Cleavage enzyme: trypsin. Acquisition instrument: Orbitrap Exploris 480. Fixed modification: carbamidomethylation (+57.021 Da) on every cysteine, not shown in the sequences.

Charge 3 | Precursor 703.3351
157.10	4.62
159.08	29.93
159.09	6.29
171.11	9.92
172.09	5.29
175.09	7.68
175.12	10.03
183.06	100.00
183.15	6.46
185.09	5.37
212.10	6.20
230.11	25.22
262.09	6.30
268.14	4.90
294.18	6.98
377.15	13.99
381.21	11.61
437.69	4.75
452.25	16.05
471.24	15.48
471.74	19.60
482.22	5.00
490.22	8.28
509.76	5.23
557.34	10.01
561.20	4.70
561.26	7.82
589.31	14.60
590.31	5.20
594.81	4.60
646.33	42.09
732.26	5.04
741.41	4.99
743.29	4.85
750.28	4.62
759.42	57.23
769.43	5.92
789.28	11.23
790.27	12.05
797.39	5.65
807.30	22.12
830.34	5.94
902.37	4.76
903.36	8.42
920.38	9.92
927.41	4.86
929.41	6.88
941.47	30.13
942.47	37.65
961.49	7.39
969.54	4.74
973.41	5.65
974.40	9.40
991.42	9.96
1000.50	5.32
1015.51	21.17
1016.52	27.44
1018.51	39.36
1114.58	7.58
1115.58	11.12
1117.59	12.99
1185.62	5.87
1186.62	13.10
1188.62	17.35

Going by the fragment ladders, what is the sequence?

For the precursor at m/z 703.3351 in charge state 3+, the neutral mass is 2106.983 Da.

The y ions, taken from the C-terminus, build up from water plus a proton (19.018):
y2 294.18: +275.16 = possibly F + K (order not shown)
y3 381.21: +87.03 = S
y4 452.25: +71.04 = A
y5 589.31: +137.06 = H
y6 646.33: +57.02 = G
y7 759.42: +113.09 = L/I
y(n) 961.49: +202.07 = possibly A + M, or D + S (order not shown)
y(n) 1018.51: +57.02 = G
y(n) 1117.59: +99.08 = V
y(n) 1188.62: +71.03 = A
Step from the last y ion to MH+: 919.37 = an unread stretch

b-ion ladder, read starting at the N-terminus, from a single proton (1.007):
b2 159.08: +158.07 = possibly A + S, or G + T (order not shown)
b3 230.11: +71.03 = A
b4 377.15: +147.04 = M(+15.99)
b(n) 750.28: +373.13 = an unread stretch
b(n) 807.30: +57.02 = G
b(n) 920.38: +113.08 = L/I
b(n) 991.42: +71.04 = A

So far the sequence reads {158.07}AM[Oxidation]{373.13}GLAVG{202.07}LGHAS{275.16}, with masses in place of the unread parts. L = Leu or Ile.

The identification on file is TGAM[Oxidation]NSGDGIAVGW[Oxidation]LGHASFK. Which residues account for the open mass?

Gap 158.07 -> TG (158.069)
Gap 373.13 -> NSGD (373.123)
Gap 202.07 -> W[Oxidation] (202.074)
Gap 275.16 -> FK (275.163)
Its calculated mass is 2106.979 Da, and the precursor gives 2106.983.

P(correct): 0.90
Fragment matches:
y2 +FK: 294.18
y3 +S: 381.21
y4 +A: 452.25
y5 +H: 589.31
y6 +G: 646.33
y7 +L: 759.42
y8 +W[Oxidation]: 961.49
y9 +G: 1018.51
y9++: 509.76
y10 +V: 1117.59
y11 +A: 1188.62
y11++: 594.81
b2 +TG: 159.08
b3 +A: 230.11
b4 +M[Oxidation]: 377.15
b8: 750.28
b9 +G: 807.30
b10 +I: 920.38
b11 +A: 991.42
y7-H2O: 741.41
y9-H2O: 1000.50
b3-H2O: 212.10
b6-NH3: 561.20
b8-H2O: 732.26
b9-CH4SO: 743.29
b9-H2O: 789.28
b9-NH3: 790.27
b10-H2O: 902.37
b11-CH4SO: 927.41
b11-H2O: 973.41
b11-NH3: 974.40
internal VG: 157.10
internal GI: 171.11
internal M[Oxidation]N: 262.09
Imm-W: 159.09